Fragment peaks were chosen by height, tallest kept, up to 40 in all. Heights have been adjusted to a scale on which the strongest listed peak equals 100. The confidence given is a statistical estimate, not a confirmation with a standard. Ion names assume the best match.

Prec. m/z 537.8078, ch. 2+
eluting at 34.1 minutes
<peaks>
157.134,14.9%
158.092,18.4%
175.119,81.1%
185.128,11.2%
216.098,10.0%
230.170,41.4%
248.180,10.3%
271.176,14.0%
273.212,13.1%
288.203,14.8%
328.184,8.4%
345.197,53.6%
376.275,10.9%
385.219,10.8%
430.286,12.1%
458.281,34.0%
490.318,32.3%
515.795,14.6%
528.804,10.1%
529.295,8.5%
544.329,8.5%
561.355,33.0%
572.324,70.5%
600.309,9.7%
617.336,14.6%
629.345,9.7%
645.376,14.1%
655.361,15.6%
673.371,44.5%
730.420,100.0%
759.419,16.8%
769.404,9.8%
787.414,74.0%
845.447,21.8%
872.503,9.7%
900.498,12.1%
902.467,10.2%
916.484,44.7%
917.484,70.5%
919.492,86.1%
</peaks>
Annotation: 175.12 [y1 +R], 288.20 [y2 +L], 617.34 [y5 +NTN], 730.42 [y6 +L], 345.20 [b1 +[TMT6plex]-D], 458.28 [b2 +L], 572.32 [b3 +N], 673.37 [b4 +T], 787.41 [b5 +N], 900.50 [b6 +L], 158.09 [y1-NH3], 271.18 [y2-NH3], 385.22 [y3-NH3], 600.31 [y5-NH3], 655.36 [b4-H2O], 769.40 [b5-H2O], 430.29 [a2], 544.33 [a3], 645.38 [a4], 759.42 [a5], 872.50 [a6], 528.80 [parent-H2O 2+], 529.30 [parent-NH3 2+], 216.10 [internal NT], 230.17 [tag ion]
First choice: [TMT6plex]-DLNTNLR (confidence 0.99)
Modifications: a TMT 6/10/11-plex tag on the N-terminus
Elemental formula: C42[13C]4H80N13[15N]O15
Monoisotopic mass: 1073.6032 Da
Matched intensity: 64%
Protein: GPI ethanolamine phosphate transferase 3, catalytic subunit (PIG-O, Q7YU86)
Protein positions: 427-433
Protein's organism: Drosophila melanogaster
Measured neutral mass: 1073.601 Da

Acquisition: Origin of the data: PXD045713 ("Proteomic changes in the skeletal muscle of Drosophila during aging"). Species of origin: Drosophila melanogaster. Sample details: run type: fraction series; strain: w1118; material: thorax (skeletal muscle), male; mixed conditions: age 1 week and 8 weeks; fraction: 12. Cleavage enzyme: trypsin. Tandem mass spectra were obtained on Orbitrap Fusion by means of HCD fragmentation.